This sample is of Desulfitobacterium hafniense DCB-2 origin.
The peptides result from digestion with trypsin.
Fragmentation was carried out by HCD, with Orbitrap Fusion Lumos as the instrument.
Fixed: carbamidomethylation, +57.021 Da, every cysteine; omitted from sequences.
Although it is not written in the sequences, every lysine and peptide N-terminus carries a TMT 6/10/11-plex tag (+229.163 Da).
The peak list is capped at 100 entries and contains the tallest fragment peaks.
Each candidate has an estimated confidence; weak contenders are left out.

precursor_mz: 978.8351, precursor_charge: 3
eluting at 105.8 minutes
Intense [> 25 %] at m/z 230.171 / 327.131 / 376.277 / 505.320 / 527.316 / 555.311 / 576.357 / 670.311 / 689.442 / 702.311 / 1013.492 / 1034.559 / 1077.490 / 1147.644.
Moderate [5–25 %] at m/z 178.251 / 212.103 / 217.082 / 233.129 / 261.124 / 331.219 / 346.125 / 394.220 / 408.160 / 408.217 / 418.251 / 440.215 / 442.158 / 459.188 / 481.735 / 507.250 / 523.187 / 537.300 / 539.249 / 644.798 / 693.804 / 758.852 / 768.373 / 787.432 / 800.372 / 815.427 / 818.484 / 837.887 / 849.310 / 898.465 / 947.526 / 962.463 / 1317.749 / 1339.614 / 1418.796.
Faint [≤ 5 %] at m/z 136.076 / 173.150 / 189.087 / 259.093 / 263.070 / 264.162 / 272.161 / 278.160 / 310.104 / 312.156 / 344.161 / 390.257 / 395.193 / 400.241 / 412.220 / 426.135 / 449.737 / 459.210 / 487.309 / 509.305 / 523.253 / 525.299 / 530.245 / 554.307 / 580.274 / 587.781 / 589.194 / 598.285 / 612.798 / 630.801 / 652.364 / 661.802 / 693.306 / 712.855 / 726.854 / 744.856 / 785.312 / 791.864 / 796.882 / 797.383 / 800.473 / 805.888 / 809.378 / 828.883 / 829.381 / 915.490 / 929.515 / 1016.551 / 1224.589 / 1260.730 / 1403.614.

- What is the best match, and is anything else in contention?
  TSHPYM[Oxidation]DPNDLTGIISEELAEK (confidence 99%)

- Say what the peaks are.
  - 136.076: immonium Y
- 189.087: int. SE-CO
- 212.103: int. PN
- 217.082: int. SE
- 230.171: cleaved tag
- 233.129: int. PY-CO
- 259.093: int. EE
- 261.124: int. PY
- 263.070: int. M[Oxidation]D
- 272.161: int. LTG
- 278.160: b3(2+)
- 327.131: int. DPN
- 331.219: b1
- 346.125: int. SEE
- 376.277: y1
- 390.257: a2
- 400.241: b2-H2O
- 408.160: int. PYM[Oxidation]
- 408.217: b5(2+)
- 418.251: b2
- 426.135: int. YM[Oxidation]D
- 440.215: int. PNDL
- 442.158: int. DPND
- 459.210: int. ISEE
- 481.735: b6(2+)
- 487.309: y2-H2O
- 505.320: y2
- 523.187: int. PYM[Oxidation]D
- 527.316: a3
- 530.245: b7-H2O(2+)
- 537.300: b3-H2O
- 539.249: b7(2+)
- 555.311: b3
- 576.357: y3
- 587.781: b8(2+)
- 598.285: int. PNDLTG
- 644.798: b9(2+)
- 652.364: b4
- 689.442: y4
- 693.306: b10-H2O(2+)
- 693.804: b10-NH3(2+)
- 702.311: b10(2+)
- 758.852: b11(2+)
- 787.432: a5
- 800.372: b12-H2O(2+)
- 800.473: y5-H2O
- 809.378: b12(2+)
- 815.427: b5
- 818.484: y5
- 828.883: b13-H2O(2+)
- 829.381: b13-NH3(2+)
- 837.887: b13(2+)
- 898.465: b6-CH4SO
- 929.515: y15(2+)
- 947.526: y6
- 962.463: b6
- 1013.492: b7-CH4SO
- 1016.551: y7-H2O
- 1034.559: y7
- 1077.490: b7
- 1147.644: y8
- 1224.589: b9-CH4SO
- 1260.730: y9
- 1317.749: y10
- 1339.614: b10-CH4SO
- 1403.614: b10
- 1418.796: y11

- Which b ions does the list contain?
  b1, b2, b3, b4, b5, b6, b7, b8, b9, b10, b11, b12 and b13.